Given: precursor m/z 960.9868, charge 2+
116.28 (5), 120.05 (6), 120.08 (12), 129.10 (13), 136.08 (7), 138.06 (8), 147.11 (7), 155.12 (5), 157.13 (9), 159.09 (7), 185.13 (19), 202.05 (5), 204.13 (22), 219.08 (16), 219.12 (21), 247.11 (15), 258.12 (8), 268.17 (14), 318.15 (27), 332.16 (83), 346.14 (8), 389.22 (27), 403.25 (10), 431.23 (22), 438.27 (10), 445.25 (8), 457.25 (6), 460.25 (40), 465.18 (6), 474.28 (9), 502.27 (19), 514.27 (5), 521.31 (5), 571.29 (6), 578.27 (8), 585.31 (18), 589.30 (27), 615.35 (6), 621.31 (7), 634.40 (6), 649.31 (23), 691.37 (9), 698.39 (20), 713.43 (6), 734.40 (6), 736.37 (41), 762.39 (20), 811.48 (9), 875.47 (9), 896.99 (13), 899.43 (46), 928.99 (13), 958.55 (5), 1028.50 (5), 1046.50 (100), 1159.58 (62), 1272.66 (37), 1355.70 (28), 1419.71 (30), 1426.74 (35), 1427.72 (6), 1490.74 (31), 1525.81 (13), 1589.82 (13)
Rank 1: LAM(ox)VAM(ox)LIFYFEAGQGK 99%
Modified residues: oxidation on M3 and oxidation on M6
Formula: C89H137N19O24S2
Error: +3.4 ppm
Bond coverage: 13 of 16
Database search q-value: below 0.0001
Measured neutral mass: 1919.959 Da
Order taken from the database: L1-A2, A13-Q15
Labelled peaks: 120.08 is immonium F, 129.10 is y1-H2O, 136.08 is immonium Y, 147.11 is y1, 157.13 is a2, 185.13 is b2, 204.13 is y2, 219.08 is internal AM(ox), 219.12 is internal M(ox)V-CO, 247.11 is internal M(ox)V, 268.17 is b3-CH4SO, 318.15 is internal AM(ox)V, 332.16 is b3, 431.23 is b4, 438.27 is b5-CH4SO, 445.25 is internal AM(ox)LI, 460.25 is y5, 474.28 is a5, 502.27 is b5, 571.29 is y6-H2O, 585.31 is b6-CH4SO, 589.30 is y6, 621.31 is a6, 649.31 is b6, 698.39 is b7-CH4SO, 734.40 is a7, 736.37 is y7, 762.39 is b7, 811.48 is b8-CH4SO, 875.47 is b8, 899.43 is y8, 928.99 is p-CH4SO^2+, 958.55 is b9-CH4SO, 1046.50 is y9, 1159.58 is y10, 1272.66 is y11, 1355.70 is y12-CH4SO, 1419.71 is y12, 1426.74 is y13-CH4SO, 1490.74 is y13, 1525.81 is y14-CH4SO, 1589.82 is y14

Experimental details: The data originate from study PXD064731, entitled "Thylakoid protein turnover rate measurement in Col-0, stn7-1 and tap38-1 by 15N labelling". Sample species: Arabidopsis thaliana. Experimental condition: strain: Col-0; genotype: wild type; treatment: 15N metabolic labelling. Proteins were digested with trypsin. The measurements used Orbitrap Exploris 240 as the mass spectrometer and HCD for fragmentation.